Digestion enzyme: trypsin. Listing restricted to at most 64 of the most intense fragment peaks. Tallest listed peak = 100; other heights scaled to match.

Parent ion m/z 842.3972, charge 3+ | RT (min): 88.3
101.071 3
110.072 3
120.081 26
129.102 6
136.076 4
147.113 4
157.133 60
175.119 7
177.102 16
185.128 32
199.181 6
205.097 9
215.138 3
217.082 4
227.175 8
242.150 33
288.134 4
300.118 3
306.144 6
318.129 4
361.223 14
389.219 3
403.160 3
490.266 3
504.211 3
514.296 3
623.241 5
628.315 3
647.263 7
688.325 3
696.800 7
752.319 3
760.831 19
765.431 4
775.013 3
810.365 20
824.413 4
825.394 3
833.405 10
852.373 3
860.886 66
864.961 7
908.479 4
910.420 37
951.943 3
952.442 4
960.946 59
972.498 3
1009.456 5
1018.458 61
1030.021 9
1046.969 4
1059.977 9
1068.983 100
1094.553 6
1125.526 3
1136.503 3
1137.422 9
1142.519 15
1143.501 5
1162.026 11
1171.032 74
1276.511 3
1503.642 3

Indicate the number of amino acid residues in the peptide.
The peptide is 21 residues long.

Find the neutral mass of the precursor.
Take the m/z, subtract 1.00728, multiply what remains by 3, and you get 2524.170 Da.

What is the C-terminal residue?
That is arginine (R).

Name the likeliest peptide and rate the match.
1) ALGFTDTVTVQVRPQC[Carbamidomethyl]EC[Carbamidomethyl]QC[Carbamidomethyl]R | almost certain

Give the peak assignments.
imm(Q) 101.071, imm(F) 120.081, a2 157.133, y1 175.119, int GF-28 177.102, b2 185.128, int GF 205.097, int TD 217.082, b3 242.150, int GFT-18 288.134, int TDT-18 300.118, int GFT 306.144, int TDT 318.129, a4 361.223, b4 389.219, b5 490.266, y4 623.241, y9(2+) 647.263, b7-18 688.325, y10(2+) 696.800, y11-17(2+) 752.319, y11(2+) 760.831, y12(2+) 810.365, y13-17(2+) 852.373, y13(2+) 860.886, y14(2+) 910.420, y15-18(2+) 951.943, y15-17(2+) 952.442, y15(2+) 960.946, y16-18(2+) 1009.456, y16(2+) 1018.458, y17-18(2+) 1059.977, y17(2+) 1068.983, y8 1137.422, y18(2+) 1142.519, y19-18(2+) 1162.026, y19(2+) 1171.032, y9-17 1276.511

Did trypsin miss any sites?
None.

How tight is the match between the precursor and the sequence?
Calc. m/z 842.3946, error +3.0 ppm.

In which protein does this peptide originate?
Integrin beta-2 (Itgb2, P11835), residues 431 to 451.